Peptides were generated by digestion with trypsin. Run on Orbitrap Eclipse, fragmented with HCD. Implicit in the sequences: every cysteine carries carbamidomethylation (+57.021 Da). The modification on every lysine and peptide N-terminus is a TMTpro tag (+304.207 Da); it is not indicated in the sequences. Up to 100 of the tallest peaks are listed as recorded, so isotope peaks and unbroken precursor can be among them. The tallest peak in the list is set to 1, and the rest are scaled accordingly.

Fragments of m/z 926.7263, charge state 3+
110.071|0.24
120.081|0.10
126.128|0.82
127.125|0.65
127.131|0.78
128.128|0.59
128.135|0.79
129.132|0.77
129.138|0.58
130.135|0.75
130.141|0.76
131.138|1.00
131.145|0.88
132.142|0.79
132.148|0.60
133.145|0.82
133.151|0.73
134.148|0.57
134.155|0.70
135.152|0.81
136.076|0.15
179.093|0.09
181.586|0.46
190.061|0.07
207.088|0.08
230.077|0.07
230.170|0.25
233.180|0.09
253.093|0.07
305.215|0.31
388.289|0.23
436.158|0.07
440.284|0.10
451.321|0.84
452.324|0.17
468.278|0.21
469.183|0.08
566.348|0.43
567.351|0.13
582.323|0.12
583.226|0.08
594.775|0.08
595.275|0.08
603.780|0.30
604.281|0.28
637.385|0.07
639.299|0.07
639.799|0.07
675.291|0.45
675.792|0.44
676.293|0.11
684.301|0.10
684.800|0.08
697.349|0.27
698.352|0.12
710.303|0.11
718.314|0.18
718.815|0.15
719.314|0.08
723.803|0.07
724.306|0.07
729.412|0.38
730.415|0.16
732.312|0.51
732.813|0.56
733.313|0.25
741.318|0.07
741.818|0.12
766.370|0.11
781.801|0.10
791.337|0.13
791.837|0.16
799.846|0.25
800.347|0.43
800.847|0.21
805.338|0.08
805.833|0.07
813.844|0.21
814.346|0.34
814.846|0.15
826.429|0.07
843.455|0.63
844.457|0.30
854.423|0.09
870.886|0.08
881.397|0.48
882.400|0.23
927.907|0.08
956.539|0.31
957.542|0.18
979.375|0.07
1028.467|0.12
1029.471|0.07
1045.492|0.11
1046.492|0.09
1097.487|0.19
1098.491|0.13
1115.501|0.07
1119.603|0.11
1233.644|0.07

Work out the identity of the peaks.
110.071 is Imm-H, 120.081 is Imm-F, 126.128 is tag reporter, 127.125 is tag reporter, 127.131 is tag reporter, 128.128 is tag reporter, 128.135 is tag reporter, 129.132 is tag reporter, 129.138 is tag reporter, 130.135 is tag reporter, 130.141 is tag reporter, 131.138 is tag reporter, 131.145 is tag reporter, 132.142 is tag reporter, 132.148 is tag reporter, 133.145 is tag reporter, 133.151 is tag reporter, 134.148 is tag reporter, 134.155 is tag reporter, 135.152 is tag reporter, 136.076 is Imm-Y, 305.215 is cleaved tag, 440.284 is a1, 451.321 is y1, 452.324 is y1 M+1, 468.278 is b1, 566.348 is y2, 567.351 is y2 M+1, 582.323 is b2, 697.349 is b3, 698.352 is b3 M+1, 729.412 is y3, 730.415 is y3 M+1, 766.370 is b4-98, 826.429 is y4-17, 843.455 is y4, 844.457 is y4 M+1, 881.397 is b5-98, 882.400 is b5-98 M+1, 956.539 is y5, 957.542 is y5 M+1, 979.375 is b5, 1028.467 is b6-98, 1029.471 is b6-98 M+1, 1119.603 is y6, 1233.644 is y7

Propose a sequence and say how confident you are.
YNDS[Phospho]DFS[Phospho]HDNYINYDK (0.98)

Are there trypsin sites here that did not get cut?
Zero missed sites.

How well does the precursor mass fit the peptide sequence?
From the calculated m/z, 926.7254, an error of +0.9 ppm follows.

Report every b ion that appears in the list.
b1, b2, b3 and b5.

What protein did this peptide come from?
Uncharacterized protein (PF3D7_1121100, Q8IIF6), residues 551 to 566.